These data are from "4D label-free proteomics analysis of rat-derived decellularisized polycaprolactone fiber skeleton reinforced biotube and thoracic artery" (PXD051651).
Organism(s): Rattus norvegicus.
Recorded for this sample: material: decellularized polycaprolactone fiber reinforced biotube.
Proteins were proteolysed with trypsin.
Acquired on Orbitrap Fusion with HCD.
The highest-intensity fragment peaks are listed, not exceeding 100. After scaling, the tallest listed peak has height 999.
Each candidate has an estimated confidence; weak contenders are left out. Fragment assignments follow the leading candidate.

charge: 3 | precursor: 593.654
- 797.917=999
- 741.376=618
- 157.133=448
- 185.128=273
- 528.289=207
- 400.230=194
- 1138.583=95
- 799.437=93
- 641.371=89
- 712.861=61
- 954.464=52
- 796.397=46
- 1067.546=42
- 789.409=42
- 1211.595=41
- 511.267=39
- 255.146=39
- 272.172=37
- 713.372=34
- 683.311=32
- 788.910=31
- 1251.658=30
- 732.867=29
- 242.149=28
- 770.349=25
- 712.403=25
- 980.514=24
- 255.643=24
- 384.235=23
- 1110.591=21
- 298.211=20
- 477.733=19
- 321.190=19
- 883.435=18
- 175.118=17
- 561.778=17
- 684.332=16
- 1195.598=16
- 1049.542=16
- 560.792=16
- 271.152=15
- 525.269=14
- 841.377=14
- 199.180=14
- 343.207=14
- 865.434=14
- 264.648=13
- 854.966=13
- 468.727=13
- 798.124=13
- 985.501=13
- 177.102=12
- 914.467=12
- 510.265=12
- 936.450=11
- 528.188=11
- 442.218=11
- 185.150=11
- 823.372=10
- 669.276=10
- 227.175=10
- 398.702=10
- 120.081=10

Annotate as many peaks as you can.
a(2) at 157.133; y(1) at 175.118; b(2) at 185.128; LL-28 internal at 199.180; LL internal at 227.175; LQ internal at 242.149; y(2)-17 at 255.146; y(5)(2+) at 264.648; GGR internal at 271.152; y(2) at 272.172; b(3) at 298.211; y(6)(2+) at 321.190; y(3) at 343.207; LGGR internal at 384.235; y(4) at 400.230; y(5)-17 at 511.267; b(11)-18(2+) at 525.269; y(5) at 528.289; b(12)-18(2+) at 560.792; y(6) at 641.371; y(7) at 712.403; y(14)(2+) at 712.861; y(15)-17(2+) at 732.867; y(15)(2+) at 741.376; y(16)-18(2+) at 788.910; y(16)-17(2+) at 789.409; y(16)(2+) at 797.917; y(8) at 799.437; y(9) at 914.467; b(10) at 980.514; y(10) at 985.501; b(11)-18 at 1049.542; b(11) at 1067.546; a(12) at 1110.591; b(12) at 1138.583; y(12) at 1211.595; b(13) at 1251.658

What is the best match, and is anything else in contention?
ALLGGRPEADSALQGAPR - almost certain

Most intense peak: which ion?
For m/z 797.917, the assignment is y(16)(2+): the last 16 residues (LGGRPEADSALQGAPR), charge 2+.

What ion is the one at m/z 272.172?
The signal at m/z 272.172 corresponds to y(2), namely the last 2 residues (PR), charge 1+.